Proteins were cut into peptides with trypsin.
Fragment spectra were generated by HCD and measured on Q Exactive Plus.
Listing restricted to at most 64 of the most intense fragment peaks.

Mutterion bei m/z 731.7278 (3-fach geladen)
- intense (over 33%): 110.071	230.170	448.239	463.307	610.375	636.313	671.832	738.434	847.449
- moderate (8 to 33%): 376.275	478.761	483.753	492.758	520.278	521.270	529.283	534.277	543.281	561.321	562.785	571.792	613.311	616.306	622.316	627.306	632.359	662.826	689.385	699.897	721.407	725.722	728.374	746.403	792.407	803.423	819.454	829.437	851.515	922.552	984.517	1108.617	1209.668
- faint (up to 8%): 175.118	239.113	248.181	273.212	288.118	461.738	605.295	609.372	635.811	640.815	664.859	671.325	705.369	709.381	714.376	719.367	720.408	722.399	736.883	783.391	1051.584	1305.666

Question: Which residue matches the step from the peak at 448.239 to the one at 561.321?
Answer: Subtraction gives 113.082, which matches the residue mass of leucine or isoleucine (L/I) (113.084).

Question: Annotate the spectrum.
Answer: {"110.07": "imm H", "230.17": "tag ion", "239.11": "int. TH", "288.12": "int. TGE", "376.28": "y1", "448.24": "b1", "463.31": "y2", "483.75": "b7-H2O^2", "492.76": "b7^2", "534.28": "b8-H2O^2", "543.28": "b8^2", "561.32": "b2", "562.79": "b9-H2O^2", "571.79": "b9^2", "610.38": "y3", "627.31": "b10-H2O^2", "632.36": "b3", "636.31": "b10^2", "662.83": "b11-H2O^2", "664.86": "y10-H2O^2", "671.83": "b11^2", "689.39": "b4", "719.37": "b12-H2O^2", "721.41": "y4-NH3", "725.72": "prec-H2O^3", "728.37": "b12^2", "738.43": "y4", "746.40": "b5", "783.39": "b13-H2O^2", "792.41": "b13^2", "819.45": "a6", "829.44": "b6-H2O", "847.45": "b6", "851.52": "y5", "922.55": "y6", "984.52": "b7", "1108.62": "y8", "1209.67": "y9"}

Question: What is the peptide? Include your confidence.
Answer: {"(+229.16)-W(+31.99)IAGGTHTGEALQFSK(+229.16)": "probable, 90%"}

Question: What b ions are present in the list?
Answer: b1, b2, b3, b4, b5, b6, b7, b8, b9, b10, b11, b12 and b13.

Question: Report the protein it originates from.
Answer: Collagen alpha-1(VI) chain (COL6A1, P20785), residues 694 to 709.

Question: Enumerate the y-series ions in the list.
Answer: y1, y2, y3, y4, y5, y6, y8 and y9.

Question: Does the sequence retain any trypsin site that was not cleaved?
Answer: The peptide contains none.